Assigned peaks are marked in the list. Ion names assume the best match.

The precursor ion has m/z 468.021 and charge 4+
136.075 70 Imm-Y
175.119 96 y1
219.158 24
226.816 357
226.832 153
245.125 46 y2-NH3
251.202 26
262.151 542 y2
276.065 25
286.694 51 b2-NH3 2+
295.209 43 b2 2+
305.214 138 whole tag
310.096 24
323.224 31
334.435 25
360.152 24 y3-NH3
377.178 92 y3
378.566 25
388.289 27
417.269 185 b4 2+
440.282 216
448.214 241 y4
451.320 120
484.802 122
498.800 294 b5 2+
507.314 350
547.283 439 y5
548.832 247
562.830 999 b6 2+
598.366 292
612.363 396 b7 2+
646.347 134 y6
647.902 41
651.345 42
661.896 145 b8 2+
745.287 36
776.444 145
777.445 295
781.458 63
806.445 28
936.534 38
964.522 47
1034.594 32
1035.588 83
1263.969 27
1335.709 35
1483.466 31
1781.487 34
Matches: {"K[+304.2071]RPFYQVVVADSR": "70%", "[+304.2071]-KRPFYQVVVADSR": "30%"}
Same sequence; the site is what is uncertain.

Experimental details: The proteins had been digested by trypsin. What were the spectra measured on? Orbitrap Fusion Lumos.